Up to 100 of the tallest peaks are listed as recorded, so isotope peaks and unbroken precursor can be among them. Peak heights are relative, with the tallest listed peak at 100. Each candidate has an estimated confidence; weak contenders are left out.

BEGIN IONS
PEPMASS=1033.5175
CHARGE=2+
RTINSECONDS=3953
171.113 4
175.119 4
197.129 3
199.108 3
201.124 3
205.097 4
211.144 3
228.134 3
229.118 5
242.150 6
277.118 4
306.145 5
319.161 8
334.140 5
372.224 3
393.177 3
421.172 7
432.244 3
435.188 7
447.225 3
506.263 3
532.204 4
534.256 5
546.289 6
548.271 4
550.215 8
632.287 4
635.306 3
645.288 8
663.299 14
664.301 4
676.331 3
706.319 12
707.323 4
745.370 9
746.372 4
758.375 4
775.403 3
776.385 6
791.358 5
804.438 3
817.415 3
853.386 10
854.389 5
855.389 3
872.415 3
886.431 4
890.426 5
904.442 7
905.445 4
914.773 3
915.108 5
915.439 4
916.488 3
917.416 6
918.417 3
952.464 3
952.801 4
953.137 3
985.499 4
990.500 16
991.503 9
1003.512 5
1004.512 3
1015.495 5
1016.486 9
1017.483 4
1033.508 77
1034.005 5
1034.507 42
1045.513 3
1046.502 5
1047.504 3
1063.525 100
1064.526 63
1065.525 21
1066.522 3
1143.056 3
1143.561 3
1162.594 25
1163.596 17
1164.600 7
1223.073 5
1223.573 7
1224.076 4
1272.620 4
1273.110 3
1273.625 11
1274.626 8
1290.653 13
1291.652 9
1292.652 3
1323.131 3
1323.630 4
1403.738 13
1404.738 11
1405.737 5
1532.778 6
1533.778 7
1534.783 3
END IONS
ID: IN(deam)TGFELQVPLFC(cam)NIGDK (98%)
Modified residues: deamidation on N2 and carbamidomethylation on C13
Monoisotopic mass: 2065.0190 Da
Precursor mass error: +0.7 ppm
Order taken from the database: I1-N2, T3-F5, P10-L11, G16-K18
Assigned peaks:
mz,ion
171.113,internal IG
197.129,internal VP
201.124,a2+
205.097,internal GF
211.144,internal PL
228.134,internal QV
229.118,b2+
242.150,internal LQ
277.118,internal FE
306.145,internal TGF
319.161,y3+
334.140,internal GFE
421.172,internal N(deam)TGF
432.244,y4+
435.188,internal TGFE
447.225,internal GFEL
506.263,a5+
534.256,b5+
546.289,y5+
632.287,internal PLFC(cam)N
635.306,a6+
645.288,b6-H2O+
663.299,b6+
664.301,b6+ iso1
706.319,y6+
707.323,y6+ iso1
745.370,internal PLFC(cam)NI
746.372,internal PLFC(cam)NI iso1
758.375,b7-H2O+
776.385,b7+
853.386,y7+
854.389,y7+ iso1
855.389,y7+ iso2
886.431,b8-H2O+
904.442,b8+
905.445,b8+ iso1
985.499,b9-H2O+
1003.512,b9+
1004.512,b9+ iso1
1045.513,y9-H2O+
1046.502,y9-NH3+
1047.504,y9-NH3+ iso1
1063.525,y9+
1064.526,y9+ iso1
1065.525,y9+ iso2
1066.522,y9+ iso3
1162.594,y10+
1163.596,y10+ iso1
1164.600,y10+ iso2
1273.625,y11-NH3+
1274.626,y11-NH3+ iso1
1290.653,y11+
1291.652,y11+ iso1
1292.652,y11+ iso2
1403.738,y12+
1404.738,y12+ iso1
1405.737,y12+ iso2
1532.778,y13+
1533.778,y13+ iso1
1534.783,y13+ iso2

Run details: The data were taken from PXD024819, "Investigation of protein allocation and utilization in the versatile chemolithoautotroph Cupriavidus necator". Species sampled: Cupriavidus necator H16. Sample conditions: strain: H16 (DSM 428); genome: GCA_000009285.2; material: whole cells; setting: chemostat steady state; medium: minimal medium, ammonium limitation (fructose carbon source); dilution rate: 0.25 per hour. Enzymatic digestion was performed using trypsin. The mass spectrometer used was Q Exactive HF, with HCD as the fragmentation method.